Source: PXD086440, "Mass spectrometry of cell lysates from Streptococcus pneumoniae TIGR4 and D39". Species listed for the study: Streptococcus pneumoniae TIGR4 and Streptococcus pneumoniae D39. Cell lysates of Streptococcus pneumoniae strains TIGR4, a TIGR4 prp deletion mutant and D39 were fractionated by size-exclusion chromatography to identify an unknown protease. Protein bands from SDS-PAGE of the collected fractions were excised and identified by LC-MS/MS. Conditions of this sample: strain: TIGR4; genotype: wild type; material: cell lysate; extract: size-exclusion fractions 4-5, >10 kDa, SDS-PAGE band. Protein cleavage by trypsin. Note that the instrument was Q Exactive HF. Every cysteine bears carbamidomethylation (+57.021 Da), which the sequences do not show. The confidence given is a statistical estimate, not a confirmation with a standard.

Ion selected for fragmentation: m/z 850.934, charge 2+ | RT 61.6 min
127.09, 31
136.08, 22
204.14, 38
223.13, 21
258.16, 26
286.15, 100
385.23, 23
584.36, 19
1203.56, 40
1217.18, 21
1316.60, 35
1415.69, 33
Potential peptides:
1. VWVIGVDRDQEAEGK (confidence 90%)
Matched intensity: 64%
Bond coverage: 4 of 14
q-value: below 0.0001
From protein: Membrane lipoprotein TmpC (SPD_0739, A0A0H2ZR79)
Organism: Streptococcus pneumoniae
Observed mass: 1699.853 Da
Order not fixed by the main ion series: V1-W2, G5-E13, G14-K15
Identified fragments:
* 204.14 = y2
* 258.16 = a2
* 286.15 = b2
* 385.23 = b3
* 1203.56 = y11
* 1415.69 = y13